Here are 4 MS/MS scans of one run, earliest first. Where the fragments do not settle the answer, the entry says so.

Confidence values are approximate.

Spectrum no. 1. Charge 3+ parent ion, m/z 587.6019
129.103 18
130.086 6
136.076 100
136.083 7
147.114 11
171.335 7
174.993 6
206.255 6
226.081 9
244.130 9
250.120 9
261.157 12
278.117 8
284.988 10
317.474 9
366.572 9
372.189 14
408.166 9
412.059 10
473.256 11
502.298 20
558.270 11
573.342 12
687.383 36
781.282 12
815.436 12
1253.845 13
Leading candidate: YNQM[Oxidation]NNYQNALQNK as its M+2 isotope (98%)
Modified residues: oxidation on M4 | Backbone bonds with an ion: 8 of 13
Ion assignments: imm Y = 136.076, y6 = 687.383, y4 = 502.298, y1-H2O = 129.103, y3-NH3 = 372.189, y2 = 261.157, b6 = 781.282, y5 = 573.342, y7 = 815.436, y1 = 147.114, y2-NH3 = 244.130, a2 = 250.120, b2 = 278.117, y1-NH3 = 130.086

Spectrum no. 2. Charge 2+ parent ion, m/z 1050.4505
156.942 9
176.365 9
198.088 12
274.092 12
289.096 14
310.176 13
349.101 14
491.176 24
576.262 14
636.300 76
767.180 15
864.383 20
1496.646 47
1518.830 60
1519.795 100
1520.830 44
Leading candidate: AC[Carbamidomethyl]GMAIGNQSM[Oxidation]VNNPNDYK (80%); or AC[Carbamidomethyl]GMAIGNQSM[Oxidation]VNNPDNYK (5%)
The evidence is split between these peptides.
Ion assignments for the first candidate: y5 = 636.300, y13 = 1496.646, b5 = 491.176, y7 = 864.383, b3 = 289.096, internal C[Carbamidomethyl]GM = 349.101, y2 = 310.176

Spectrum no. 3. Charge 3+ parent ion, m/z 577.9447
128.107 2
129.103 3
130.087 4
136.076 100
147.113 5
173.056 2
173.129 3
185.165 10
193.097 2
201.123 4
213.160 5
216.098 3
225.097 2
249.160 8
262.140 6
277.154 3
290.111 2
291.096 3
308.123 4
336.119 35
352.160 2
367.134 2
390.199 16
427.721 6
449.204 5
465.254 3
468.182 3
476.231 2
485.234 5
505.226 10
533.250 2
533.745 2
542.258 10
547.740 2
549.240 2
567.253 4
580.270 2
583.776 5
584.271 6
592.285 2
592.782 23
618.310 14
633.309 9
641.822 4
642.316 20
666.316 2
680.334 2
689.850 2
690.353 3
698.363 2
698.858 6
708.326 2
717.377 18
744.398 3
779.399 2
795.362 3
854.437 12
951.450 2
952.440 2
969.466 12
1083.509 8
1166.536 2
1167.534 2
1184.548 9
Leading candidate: DGYIVTNN[Deamidated]HVIDGADK (98%)
Modified residues: deamidation on N8 | Precursor mass error: +0.7 ppm | Backbone bonds with an ion: 13 of 15
Ion assignments: imm Y = 136.076, b3 = 336.119, y11++ = 592.782, y12++ = 642.316, y7 = 717.377, y4 = 390.199, y6 = 618.310, y9 = 969.466, y8 = 854.437, internal IV-CO = 185.165, y5 = 505.226, y10++ = 542.258, y12-H2O++ = 633.309, y11 = 1184.548, internal YI-CO = 249.160, y10 = 1083.509, y2 = 262.140, y13++ = 698.858, y11-NH3++ = 584.271, y8++ = 427.721, y9++ = 485.234, b4 = 449.204, y1 = 147.113, y11-H2O++ = 583.776, internal IV = 213.160, y1-NH3 = 130.087, a3 = 308.123, internal VT = 201.123, y1-H2O = 129.103, internal TN = 216.098, internal TNN[Deamidated]H = 468.182, internal VT-CO = 173.129, internal YI = 277.154, y13-H2O++ isotope = 690.353, y9-H2O++ = 476.231, y11-NH3 = 1167.534, b2 = 173.056, y10-H2O++ = 533.250, y11-H2O = 1166.536, y10-NH3++ = 533.745, y13-H2O++ = 689.850, y9-H2O = 951.450, y9-NH3 = 952.440, internal N[Deamidated]HV = 352.160, internal NN[Deamidated]H = 367.134

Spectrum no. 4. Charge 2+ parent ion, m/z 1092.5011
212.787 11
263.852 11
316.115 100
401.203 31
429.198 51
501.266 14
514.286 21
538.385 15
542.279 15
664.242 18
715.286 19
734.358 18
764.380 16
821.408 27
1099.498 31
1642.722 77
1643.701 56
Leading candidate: AEDLITNNDVDYSTN[Deamidated]QATAK (75%); or AEDLITNNDVDYSTNQ[Deamidated]ATAK (10%); or none of these (15%)
The fragments leave the site open.
Ion assignments for the first candidate: b3 = 316.115, y15 = 1642.722, b4 = 429.198, y10 = 1099.498, a4 = 401.203, y8 = 821.408, a5 = 514.286, y7 = 734.358, b5 = 542.279, y5-NH3 = 501.266

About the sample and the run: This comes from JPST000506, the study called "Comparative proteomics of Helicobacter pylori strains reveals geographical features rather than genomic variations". Digestion was done with trypsin.